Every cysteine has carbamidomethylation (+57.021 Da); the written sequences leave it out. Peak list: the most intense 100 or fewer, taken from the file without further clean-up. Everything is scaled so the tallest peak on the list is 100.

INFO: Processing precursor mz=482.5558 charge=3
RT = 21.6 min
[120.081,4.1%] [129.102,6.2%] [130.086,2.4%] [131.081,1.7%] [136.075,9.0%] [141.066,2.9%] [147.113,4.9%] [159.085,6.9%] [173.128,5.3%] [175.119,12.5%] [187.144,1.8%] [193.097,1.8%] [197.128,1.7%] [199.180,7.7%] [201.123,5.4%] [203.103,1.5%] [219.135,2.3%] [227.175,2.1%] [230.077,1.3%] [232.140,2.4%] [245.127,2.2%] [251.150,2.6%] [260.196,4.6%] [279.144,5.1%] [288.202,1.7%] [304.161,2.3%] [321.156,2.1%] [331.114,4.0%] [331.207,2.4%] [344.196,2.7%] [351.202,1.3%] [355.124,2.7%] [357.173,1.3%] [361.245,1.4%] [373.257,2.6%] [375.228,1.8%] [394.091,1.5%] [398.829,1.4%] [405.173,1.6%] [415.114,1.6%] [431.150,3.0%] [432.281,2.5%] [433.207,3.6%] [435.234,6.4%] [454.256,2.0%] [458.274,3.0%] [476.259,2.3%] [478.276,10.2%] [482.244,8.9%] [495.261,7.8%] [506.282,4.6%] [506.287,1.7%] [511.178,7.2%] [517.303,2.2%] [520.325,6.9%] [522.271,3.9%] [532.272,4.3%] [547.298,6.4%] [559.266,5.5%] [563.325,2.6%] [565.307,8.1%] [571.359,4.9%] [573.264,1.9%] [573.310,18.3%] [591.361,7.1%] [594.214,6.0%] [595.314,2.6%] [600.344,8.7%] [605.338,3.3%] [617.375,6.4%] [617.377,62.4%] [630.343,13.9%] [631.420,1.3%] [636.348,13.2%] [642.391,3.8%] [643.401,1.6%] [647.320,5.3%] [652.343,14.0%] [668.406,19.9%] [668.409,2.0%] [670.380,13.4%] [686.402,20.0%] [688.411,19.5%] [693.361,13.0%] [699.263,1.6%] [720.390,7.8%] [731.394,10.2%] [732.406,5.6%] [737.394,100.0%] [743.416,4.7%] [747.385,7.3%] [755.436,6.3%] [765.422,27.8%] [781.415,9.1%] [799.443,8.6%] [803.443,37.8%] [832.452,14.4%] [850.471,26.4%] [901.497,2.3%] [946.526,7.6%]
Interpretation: DSNNYAGYEATLK
How sure: 90%
PTMs: none | Formula: C62H92N16O24 | Explained intensity: 6% | Protein: Cytochrome b6-f complex subunit petO, chloroplastic (PETO, Q9LLC6) | Location: 151-163 | Organism: Chlamydomonas reinhardtii | Neutral mass: 1444.646 Da | Residues whose order the peaks leave open: D1-N4, G7-E9
Peak annotations: y1-18 = 129.10; y1-17 = 130.09; immonium Y = 136.08; y1 = 147.11; y2 = 260.20; y3 = 361.25; b4 = 431.15; y4 = 432.28; b5 = 594.21; y7 = 781.42

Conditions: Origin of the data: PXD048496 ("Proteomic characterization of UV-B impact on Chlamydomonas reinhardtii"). Sample organism: Chlamydomonas reinhardtii. The digesting enzyme was trypsin. Mass spectrometer used: Q Exactive HF.